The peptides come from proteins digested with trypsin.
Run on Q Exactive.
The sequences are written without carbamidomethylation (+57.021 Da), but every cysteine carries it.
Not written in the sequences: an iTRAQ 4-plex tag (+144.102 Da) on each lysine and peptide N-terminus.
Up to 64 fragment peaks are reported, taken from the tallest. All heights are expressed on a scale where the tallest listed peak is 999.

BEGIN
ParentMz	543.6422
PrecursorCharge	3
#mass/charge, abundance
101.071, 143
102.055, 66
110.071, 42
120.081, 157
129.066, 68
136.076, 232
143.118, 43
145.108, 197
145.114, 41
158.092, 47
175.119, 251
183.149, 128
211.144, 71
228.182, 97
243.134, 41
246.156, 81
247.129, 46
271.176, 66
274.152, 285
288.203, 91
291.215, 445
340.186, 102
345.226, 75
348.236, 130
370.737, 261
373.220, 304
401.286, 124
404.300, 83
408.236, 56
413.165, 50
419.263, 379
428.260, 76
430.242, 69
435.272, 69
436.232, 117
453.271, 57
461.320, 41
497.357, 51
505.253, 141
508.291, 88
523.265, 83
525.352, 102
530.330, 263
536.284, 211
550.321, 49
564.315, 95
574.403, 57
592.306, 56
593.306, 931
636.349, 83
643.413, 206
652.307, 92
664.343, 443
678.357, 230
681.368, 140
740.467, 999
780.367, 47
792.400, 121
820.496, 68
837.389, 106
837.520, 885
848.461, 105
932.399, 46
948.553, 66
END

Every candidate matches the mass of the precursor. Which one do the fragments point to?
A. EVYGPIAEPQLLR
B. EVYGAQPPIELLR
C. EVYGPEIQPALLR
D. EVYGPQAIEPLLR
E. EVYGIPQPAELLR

Final answer: B, EVYGAQPPIELLR.

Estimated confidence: very strong, 99%
Peaks accounted for: 175.119 y1, 288.203 y2, 401.286 y3, 530.330 y4, 643.413 y5, 740.467 y6, 370.737 y6^2, 837.520 y7, 419.263 y7^2, 274.152 b1, 373.220 b2, 536.284 b3, 593.306 b4, 664.343 b5, 792.400 b6, 158.092 y1-17, 271.176 y2-17, 820.496 y7-17, 948.553 y8-17, 246.156 a1, 345.226 a2, 508.291 a3, 636.349 a5, 129.066 internal GA, 183.149 internal PI-28, 211.144 internal PI, 243.134 internal IE, 340.186 internal PIE, 453.271 internal PIEL, 550.321 internal PPIEL, 101.071 imm. Q, 102.055 imm. E, 136.076 imm. Y, 145.108 whole tag